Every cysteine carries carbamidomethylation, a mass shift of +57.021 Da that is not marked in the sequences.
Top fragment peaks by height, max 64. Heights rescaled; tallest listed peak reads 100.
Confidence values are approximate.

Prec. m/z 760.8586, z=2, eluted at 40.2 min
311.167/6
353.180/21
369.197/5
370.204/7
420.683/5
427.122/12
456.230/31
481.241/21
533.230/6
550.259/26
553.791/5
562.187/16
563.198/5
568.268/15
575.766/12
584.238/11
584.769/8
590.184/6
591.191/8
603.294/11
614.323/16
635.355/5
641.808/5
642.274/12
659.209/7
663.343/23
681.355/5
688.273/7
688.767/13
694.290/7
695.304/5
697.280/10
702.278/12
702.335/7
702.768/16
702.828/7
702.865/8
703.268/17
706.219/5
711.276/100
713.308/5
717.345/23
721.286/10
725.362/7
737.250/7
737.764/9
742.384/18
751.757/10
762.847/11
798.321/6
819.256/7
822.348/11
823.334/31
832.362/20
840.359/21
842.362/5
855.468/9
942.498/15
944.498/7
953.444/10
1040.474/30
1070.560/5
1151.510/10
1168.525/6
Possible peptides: {"(pyro)-QQIQSIQQS(ph)IER": "99%"}
Formula: C60H102N19O25P; Precursor error: -0.4 ppm; Matched intensity: 42%; Bond coverage: 5 of 11; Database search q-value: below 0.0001; Protein: NHP2-like protein 1 (SNU13, P55769); Protein positions: 114-125
Peak labels:
584.238,y(4)
840.359,y(6)
420.683,y(6)++
953.444,y(7)
1040.474,y(8)
1168.525,y(9)
584.769,y(9)++
353.180,b(3)
481.241,b(4)
568.268,b(5)
681.355,b(6)
614.323,y(5)-H3PO4
694.290,y(5)-H2O
742.384,y(6)-H3PO4
822.348,y(6)-H2O
823.334,y(6)-NH3
855.468,y(7)-H3PO4
942.498,y(8)-H3PO4
1070.560,y(9)-H3PO4
1151.510,y(9)-NH3
575.766,y(9)-H2O++
550.259,b(5)-H2O
663.343,b(6)-H2O
370.204,internal-QIQ

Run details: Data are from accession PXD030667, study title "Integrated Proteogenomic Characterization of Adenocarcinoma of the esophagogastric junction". The sample comes from Homo sapiens. Digestion of the proteins employed trypsin. Instrument used: autoflex.